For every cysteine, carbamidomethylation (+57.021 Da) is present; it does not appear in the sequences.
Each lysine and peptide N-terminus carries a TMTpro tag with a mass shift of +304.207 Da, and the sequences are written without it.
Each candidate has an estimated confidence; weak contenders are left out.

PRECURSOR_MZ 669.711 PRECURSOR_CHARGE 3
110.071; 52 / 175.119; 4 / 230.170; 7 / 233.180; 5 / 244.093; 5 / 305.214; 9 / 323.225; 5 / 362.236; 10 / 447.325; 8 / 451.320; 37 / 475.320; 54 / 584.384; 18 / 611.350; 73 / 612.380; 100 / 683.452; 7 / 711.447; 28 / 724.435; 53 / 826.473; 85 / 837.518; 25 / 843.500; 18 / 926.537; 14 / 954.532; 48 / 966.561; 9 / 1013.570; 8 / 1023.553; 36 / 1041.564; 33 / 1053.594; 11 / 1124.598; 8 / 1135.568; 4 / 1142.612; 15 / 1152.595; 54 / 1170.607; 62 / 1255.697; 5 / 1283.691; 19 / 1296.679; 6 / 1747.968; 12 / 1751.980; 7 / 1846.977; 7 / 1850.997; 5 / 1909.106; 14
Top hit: GIHVDQSELLCK, 0.99
PTMs: only the fixed ones | Molecular formula: C75[13C]14H149N19[15N]4O26S | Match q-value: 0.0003 | Source protein: RAB guanine nucleotide exchange factor 1 (Rabgef1, A0A8I6ABA8) | Protein's organism: Rattus norvegicus | Order taken from the database: none
Matched peaks: immonium H = 110.071, internal-DQ = 244.093, whole tag = 305.214, b1 = 362.236, a2 = 447.325, y1 = 451.320, b2 = 475.320, a3 = 584.384, y2 = 611.350, b3 = 612.380, a4 = 683.452, b4 = 711.447, y3 = 724.435, b5 = 826.473, y4 = 837.518, a6 = 926.537, b6 = 954.532, y5 = 966.561, a7 = 1013.570, b7-H2O = 1023.553, b7 = 1041.564, y6 = 1053.594, a8 = 1142.612, b8-H2O = 1152.595, b8 = 1170.607, a9 = 1255.697, b9 = 1283.691, y8 = 1296.679

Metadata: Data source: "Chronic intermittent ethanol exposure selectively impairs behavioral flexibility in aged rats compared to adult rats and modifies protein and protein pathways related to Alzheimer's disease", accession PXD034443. In terms of species, the sample is from Rattus norvegicus. Conditions of this sample: material: hippocampus; time: aged (70 weeks old at start); tmt mix: ethanol gavage and water gavage rats; fraction: 2. Digestion enzyme: trypsin. Source instrument: Q Exactive HF.